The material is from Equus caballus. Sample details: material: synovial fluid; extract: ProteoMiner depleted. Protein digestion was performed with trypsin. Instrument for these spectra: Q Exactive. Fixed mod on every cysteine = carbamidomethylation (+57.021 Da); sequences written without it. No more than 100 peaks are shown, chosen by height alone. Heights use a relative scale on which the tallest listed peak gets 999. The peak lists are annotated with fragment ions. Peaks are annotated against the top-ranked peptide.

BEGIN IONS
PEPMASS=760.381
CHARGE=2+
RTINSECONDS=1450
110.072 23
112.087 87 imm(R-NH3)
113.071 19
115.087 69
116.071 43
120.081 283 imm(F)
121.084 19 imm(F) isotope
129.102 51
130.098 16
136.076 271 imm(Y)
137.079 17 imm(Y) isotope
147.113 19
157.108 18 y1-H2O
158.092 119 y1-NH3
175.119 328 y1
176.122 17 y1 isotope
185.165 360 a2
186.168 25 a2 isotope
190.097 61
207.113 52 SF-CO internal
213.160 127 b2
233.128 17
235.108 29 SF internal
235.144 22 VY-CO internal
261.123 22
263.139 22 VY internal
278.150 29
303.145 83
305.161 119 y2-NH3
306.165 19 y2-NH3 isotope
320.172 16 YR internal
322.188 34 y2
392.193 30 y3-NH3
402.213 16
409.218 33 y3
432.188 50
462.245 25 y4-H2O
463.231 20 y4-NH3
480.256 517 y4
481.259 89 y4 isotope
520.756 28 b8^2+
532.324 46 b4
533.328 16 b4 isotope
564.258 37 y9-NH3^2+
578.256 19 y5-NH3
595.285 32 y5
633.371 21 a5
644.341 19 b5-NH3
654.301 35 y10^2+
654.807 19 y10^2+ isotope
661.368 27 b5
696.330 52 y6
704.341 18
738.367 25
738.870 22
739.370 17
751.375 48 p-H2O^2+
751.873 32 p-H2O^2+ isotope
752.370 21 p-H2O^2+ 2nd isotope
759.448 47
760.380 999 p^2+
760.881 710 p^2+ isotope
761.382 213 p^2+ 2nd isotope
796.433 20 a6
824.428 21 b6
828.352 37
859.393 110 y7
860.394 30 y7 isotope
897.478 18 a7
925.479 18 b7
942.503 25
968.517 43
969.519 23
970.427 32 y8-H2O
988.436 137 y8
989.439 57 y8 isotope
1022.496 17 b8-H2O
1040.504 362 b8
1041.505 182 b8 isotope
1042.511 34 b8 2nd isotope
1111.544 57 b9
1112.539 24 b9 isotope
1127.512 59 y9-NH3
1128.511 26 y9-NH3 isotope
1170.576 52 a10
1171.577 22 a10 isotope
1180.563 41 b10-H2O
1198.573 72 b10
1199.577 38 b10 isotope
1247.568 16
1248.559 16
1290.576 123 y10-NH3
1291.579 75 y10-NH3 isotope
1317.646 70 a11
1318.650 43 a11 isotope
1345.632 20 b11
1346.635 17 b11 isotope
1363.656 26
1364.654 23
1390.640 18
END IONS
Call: LVYREYTDASFR (confident)
Monoisotopic mass: 1518.7467 Da
Cleavages seen: 9 of 11
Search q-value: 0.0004
Precursor neutral mass: 1518.747 Da
Stretches of unproven order: L1-V2, Y3-R4